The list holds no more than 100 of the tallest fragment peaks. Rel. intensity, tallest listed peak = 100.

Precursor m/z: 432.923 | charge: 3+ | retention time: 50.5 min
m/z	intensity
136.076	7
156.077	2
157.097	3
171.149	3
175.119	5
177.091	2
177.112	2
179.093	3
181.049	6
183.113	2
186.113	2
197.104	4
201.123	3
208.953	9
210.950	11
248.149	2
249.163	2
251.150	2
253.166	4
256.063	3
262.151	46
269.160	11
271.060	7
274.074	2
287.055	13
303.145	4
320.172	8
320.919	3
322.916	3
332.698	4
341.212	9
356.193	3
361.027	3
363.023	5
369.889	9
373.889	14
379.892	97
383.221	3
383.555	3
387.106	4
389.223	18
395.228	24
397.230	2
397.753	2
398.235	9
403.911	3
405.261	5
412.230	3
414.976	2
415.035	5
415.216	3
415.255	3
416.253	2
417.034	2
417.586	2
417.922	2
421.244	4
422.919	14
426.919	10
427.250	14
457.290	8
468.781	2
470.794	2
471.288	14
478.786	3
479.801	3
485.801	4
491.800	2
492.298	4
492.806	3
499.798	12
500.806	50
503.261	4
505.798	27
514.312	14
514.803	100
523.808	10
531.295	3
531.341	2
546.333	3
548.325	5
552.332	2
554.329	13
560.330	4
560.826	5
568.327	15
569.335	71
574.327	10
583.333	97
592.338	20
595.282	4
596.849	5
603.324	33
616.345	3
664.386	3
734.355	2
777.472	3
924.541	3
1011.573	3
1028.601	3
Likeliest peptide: SPRALRLFSHL (0.99)
Modified residues: none; Molecular formula: C59H97N19O14; Matched intensity: 34%; Bond coverage: 8 of 10; Precursor neutral mass: 1295.747 Da
Peaks accounted for: {"b9++": 514.803, "b10++": 583.333, "b9-H2O++": 505.798, "p-NH3+++": 427.250, "b8++": 471.288, "y2": 269.160, "p-H2O+++": 426.919, "b10-H2O++": 574.327, "b6++": 341.212, "y9-NH3++": 548.325, "y10-NH3++": 596.849, "y4": 503.261, "b6-NH3++": 332.698, "b6-NH3": 664.386, "a2": 157.097, "b9-NH3": 1011.573, "b7-NH3": 777.472, "y10+++": 403.911, "y3": 356.193, "b8-NH3": 924.541, "b9": 1028.601, "y8++": 478.786, "y5": 616.345, "b4": 412.230, "y2-H2O": 251.150, "b7++": 397.753}

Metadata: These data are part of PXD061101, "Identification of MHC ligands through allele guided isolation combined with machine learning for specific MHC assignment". Source species: Homo sapiens. Sample details: strain: LP-1; material: cell line MHC class I immunopeptides; extract: 50% acetonitrile C18 elution. Take into account that no protease digestion was applied to these peptides. Instrument used: Q Exactive. Fragmentation used: HCD.